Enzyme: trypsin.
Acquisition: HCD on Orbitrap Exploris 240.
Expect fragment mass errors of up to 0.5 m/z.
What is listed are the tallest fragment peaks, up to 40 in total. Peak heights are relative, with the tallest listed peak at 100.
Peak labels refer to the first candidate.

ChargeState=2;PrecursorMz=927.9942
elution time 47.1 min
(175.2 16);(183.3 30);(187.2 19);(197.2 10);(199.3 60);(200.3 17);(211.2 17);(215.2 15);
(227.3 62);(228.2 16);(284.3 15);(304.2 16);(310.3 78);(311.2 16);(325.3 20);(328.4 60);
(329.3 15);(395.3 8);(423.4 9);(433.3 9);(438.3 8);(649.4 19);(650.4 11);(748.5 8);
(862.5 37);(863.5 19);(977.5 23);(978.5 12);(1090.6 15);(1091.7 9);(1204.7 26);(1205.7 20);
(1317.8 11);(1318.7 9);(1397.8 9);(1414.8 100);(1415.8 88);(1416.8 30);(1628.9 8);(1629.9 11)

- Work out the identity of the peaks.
  175.2 = y1, 199.3 = a2, 227.3 = b2, 304.2 = y2, 310.3 = b3-H2O, 328.4 = b3, 423.4 = b4-H2O, 433.3 = y3, 649.4 = y5, 650.4 = y5 M+1, 748.5 = y6, 862.5 = y7, 863.5 = y7 M+1, 977.5 = y8, 978.5 = y8 M+1, 1090.6 = y9, 1091.7 = y9 M+1, 1204.7 = y10, 1205.7 = y10 M+1, 1317.8 = y11, 1318.7 = y11 M+1, 1397.8 = y12-NH3, 1414.8 = y12, 1415.8 = y12 M+1, 1628.9 = y14

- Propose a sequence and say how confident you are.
  IITLPLNLDNVSEEER - almost certain

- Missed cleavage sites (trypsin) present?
  None were missed.